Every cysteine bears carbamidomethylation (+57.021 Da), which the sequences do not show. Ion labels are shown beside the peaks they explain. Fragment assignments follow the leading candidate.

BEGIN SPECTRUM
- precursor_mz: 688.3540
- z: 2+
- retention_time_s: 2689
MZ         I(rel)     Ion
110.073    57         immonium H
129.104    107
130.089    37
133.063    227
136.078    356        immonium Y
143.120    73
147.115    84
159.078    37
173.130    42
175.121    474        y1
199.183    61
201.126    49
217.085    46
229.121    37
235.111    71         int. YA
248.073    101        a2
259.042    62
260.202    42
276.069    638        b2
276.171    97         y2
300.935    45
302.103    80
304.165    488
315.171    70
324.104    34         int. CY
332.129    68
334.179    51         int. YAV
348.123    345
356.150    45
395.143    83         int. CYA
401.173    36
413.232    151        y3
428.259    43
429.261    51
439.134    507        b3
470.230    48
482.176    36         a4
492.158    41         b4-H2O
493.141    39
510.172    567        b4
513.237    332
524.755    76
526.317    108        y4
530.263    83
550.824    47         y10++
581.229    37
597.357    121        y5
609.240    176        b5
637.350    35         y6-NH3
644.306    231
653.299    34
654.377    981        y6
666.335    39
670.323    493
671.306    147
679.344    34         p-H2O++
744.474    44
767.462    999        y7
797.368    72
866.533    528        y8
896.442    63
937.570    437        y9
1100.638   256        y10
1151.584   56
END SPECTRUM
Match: DCYAVLGAIHTR
Assignment confidence: 99%
Elemental formula: C59H94N18O18S
Calculated monoisotopic mass: 1374.6714 Da
Explained intensity: 64%
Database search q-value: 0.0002
Order taken from the database: D1-C2

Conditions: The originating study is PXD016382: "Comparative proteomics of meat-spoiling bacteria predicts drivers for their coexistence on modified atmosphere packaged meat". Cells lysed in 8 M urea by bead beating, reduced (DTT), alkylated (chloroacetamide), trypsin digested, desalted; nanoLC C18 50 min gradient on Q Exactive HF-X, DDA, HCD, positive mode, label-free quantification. The sample: material: bacterial cells; medium: meat simulation medium; time: exponential growth phase. Digestion: trypsin. The spectra come from Q Exactive HF-X, and fragmentation was by HCD.